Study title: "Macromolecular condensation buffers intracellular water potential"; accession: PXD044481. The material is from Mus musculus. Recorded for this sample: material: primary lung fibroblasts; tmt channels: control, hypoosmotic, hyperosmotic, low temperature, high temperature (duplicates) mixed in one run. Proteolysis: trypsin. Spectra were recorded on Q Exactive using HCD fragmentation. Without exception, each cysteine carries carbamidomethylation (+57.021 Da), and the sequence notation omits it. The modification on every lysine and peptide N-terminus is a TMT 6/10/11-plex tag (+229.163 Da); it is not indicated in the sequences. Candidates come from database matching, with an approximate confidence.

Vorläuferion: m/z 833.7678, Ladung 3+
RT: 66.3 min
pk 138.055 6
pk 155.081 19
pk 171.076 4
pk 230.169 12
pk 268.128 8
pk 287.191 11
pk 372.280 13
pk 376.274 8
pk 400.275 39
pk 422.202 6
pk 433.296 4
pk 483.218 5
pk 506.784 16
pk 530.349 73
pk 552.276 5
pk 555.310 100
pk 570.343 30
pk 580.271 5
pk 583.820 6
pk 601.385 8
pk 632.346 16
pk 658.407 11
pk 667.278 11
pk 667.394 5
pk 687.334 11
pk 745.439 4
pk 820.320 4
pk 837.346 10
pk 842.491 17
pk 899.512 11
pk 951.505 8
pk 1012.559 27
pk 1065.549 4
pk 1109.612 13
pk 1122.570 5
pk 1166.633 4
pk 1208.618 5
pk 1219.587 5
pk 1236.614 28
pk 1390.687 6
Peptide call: GLP[Oxidation]GPP[Oxidation]GNNGNPGPP[Oxidation]GPSGAPGK
Confidence: 75%
Close rivals: something unlisted [25%]
Measured neutral mass: 2498.282 Da
Fragment annotation: {"y10(2+)": 555.310, "y3": 530.349, "b2": 400.275, "b4": 570.343, "b11": 1236.614, "y9": 1012.559, "GP internal": 155.081, "y7": 842.491, "y12(2+)": 632.346, "y9(2+)": 506.784, "y10": 1109.612, "a2": 372.280, "cleaved tag": 230.169, "y5": 658.407, "y8": 899.512, "b1": 287.191, "P[Oxidation]GP internal": 268.128, "y4": 601.385, "b8": 951.505, "y1": 376.274, "b13": 1390.687, "PGPP[Oxidation]G internal": 422.202, "y11(2+)": 583.820, "b11-NH3": 1219.587, "a11": 1208.618, "b10": 1122.570, "b5": 667.394, "P[Oxidation]GPSGA internal": 483.218, "y6": 745.439, "y11": 1166.633, "P[Oxidation]G internal": 171.076, "b9": 1065.549, "y2": 433.296}